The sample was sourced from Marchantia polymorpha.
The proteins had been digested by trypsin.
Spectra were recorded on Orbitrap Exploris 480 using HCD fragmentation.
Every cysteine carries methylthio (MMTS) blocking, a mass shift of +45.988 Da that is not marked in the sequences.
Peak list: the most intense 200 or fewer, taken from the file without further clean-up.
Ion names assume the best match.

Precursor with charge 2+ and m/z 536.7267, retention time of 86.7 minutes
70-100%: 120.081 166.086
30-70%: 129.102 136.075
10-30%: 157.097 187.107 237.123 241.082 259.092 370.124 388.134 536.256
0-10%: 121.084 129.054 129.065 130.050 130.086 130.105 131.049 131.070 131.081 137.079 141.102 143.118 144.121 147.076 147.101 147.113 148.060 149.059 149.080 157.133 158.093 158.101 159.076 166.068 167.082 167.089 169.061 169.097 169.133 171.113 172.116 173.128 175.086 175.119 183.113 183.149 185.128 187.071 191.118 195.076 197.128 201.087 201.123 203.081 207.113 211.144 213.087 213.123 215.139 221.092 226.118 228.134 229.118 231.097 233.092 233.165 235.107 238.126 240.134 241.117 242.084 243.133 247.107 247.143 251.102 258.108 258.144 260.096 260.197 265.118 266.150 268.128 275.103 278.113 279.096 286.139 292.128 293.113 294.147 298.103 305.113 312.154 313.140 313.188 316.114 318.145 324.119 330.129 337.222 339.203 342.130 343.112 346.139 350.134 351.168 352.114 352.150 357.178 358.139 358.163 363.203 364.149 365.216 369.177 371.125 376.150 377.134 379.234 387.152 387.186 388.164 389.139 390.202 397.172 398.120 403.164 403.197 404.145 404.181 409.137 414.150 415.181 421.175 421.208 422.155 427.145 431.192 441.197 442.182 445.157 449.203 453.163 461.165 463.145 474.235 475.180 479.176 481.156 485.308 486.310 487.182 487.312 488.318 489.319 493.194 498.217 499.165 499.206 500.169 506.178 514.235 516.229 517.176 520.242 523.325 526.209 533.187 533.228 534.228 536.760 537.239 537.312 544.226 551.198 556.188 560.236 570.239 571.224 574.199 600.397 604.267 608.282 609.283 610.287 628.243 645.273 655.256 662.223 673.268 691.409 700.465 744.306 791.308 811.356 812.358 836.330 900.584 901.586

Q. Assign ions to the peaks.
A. 166.086 = y1; 237.123 = y2; 157.097 = b2; 286.139 = b3; 415.181 = b4; 544.226 = b5; 673.268 = b6; 836.330 = b7; 268.128 = b3-H2O; 397.172 = b4-H2O; 526.209 = b5-H2O; 655.256 = b6-H2O; 129.102 = a2; 258.144 = a3; 387.186 = a4; 516.229 = a5; 645.273 = a6; 201.123 = int VE-CO; 207.113 = int YA-CO; 229.118 = int VE; 231.097 = int EE-CO; 235.107 = int YA; 241.082 = int EE-H2O; 259.092 = int EE; 265.118 = int EY-CO; 275.103 = int EY-H2O; 293.113 = int EY; 346.139 = int EYA-H2O; 358.163 = int VEE; 364.149 = int EYA; 370.124 = int EEE-H2O; 388.134 = int EEE; 404.145 = int EEY-H2O; 422.155 = int EEY; 493.194 = int EEYA; 517.176 = int EEEE; 551.198 = int EEEY; 120.081 = imm(F); 136.075 = imm(Y); 121.084 = imm(F) iso1; 130.105 = a2 iso1; 137.079 = imm(Y) iso1; 158.101 = b2 iso1; 167.089 = y1 iso1; 238.126 = y2 iso1; 242.084 = int EE-H2O iso1; 260.096 = int EE iso1; 371.125 = int EEE-H2O iso1; 389.139 = int EEE iso1

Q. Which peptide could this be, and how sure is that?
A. GVEEEEYAF (confident, 99%)

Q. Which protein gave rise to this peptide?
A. Uncharacterized protein (AXG93_1712s1150, A0A176VYW6), residues 1015 to 1023.

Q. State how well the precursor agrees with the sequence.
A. From the calculated m/z, 536.7271, an error of -0.8 ppm follows.

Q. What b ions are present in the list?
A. b2, b3, b4, b5, b6 and b7.

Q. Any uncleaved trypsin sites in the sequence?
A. No missed cleavages.